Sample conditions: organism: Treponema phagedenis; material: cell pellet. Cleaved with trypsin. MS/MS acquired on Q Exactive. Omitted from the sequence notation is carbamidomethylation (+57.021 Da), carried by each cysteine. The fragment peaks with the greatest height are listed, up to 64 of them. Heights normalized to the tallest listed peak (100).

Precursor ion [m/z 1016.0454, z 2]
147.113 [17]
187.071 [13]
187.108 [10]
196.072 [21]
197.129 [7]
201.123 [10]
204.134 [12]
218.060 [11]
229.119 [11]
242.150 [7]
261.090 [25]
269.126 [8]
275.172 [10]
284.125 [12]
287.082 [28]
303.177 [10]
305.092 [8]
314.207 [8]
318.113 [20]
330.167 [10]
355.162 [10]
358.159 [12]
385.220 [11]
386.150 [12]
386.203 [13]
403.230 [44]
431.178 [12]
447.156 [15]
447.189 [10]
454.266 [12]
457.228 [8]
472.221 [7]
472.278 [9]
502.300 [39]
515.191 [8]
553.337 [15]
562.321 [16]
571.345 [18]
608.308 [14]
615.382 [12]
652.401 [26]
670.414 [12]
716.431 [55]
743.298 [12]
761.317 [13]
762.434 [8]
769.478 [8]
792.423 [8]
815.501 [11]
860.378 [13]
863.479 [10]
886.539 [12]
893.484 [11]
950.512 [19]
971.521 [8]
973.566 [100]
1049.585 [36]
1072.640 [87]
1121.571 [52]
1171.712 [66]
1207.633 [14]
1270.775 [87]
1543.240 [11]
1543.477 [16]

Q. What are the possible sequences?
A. GCSVEDIVVVSAVTLVQAGK (prob. 0.99)

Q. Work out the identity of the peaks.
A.
mz,ion
147.113,y1 +K
204.134,y2 +G
275.172,y3 +A
403.230,y4 +Q
502.300,y5 +V
615.382,y6 +L
716.431,y7 +T
815.501,y8 +V
886.539,y9 +A
973.566,y10 +S
1072.640,y11 +V
1171.712,y12 +V
1270.775,y13 +V
218.060,b2 +GC
305.092,b3 +S
761.317,b7
860.378,b8 +V
187.108,y2-17
385.220,y4-18
386.203,y4-17
287.082,b3-18
386.150,b4-18
515.191,b5-18
743.298,b7-18
201.123,int. VT
229.119,int. VE
314.207,int. VTL
358.159,int. EDI
431.178,int. SVED
457.228,int. VEDI

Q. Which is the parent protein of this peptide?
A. Phosphate acetyltransferase (pta, A0A0B7GS72, Treponema phagedenis), residues 315 to 334.

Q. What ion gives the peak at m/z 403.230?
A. The peak at m/z 403.230 is assigned to y4, which represents the last 4 residues (QAGK), charge 1+.